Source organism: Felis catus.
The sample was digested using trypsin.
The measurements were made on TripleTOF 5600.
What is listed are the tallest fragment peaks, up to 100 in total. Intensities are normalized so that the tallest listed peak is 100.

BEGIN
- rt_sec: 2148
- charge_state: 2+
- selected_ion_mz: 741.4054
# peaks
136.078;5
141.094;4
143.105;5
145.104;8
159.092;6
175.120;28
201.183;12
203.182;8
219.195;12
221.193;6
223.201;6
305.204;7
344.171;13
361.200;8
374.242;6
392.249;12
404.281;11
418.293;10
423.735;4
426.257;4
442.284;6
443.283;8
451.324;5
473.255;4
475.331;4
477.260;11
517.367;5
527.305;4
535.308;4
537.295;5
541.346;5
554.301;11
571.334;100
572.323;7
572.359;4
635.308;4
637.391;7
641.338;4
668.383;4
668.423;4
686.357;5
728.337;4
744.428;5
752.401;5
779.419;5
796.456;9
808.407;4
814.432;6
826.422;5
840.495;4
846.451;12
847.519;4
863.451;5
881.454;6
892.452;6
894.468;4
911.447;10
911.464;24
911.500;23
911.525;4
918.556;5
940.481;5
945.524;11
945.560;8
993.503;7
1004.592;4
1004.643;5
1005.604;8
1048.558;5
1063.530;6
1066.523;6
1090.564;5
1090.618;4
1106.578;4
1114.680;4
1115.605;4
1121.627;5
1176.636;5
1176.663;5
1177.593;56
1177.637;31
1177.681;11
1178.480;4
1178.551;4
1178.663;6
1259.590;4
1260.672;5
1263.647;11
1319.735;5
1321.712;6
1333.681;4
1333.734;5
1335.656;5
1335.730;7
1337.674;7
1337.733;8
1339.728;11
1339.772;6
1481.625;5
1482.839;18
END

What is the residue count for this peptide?
Residue count: 9.

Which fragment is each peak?
136.078 imm. Y | 159.092 imm. W | 175.120 y_1 | 344.171 y_2-17 | 361.200 y_2 | 392.249 b_1 | 527.305 a_2 | 537.295 b_2-18 | 554.301 y_4-17 | 571.334 y_4 | 668.383 b_3 | 686.357 y_5 | 779.419 b_4-17 | 796.456 b_4 | 814.432 y_6 | 894.468 b_5-17 | 911.464 b_5 | 1090.564 y_8 | 1121.627 b_7

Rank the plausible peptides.
#1 (itraq8)-SYLQDPIWR, probability 0.99

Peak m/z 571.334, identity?
The ion y_4 accounts for m/z 571.334: the last 4 residues (PIWR), charge 1+.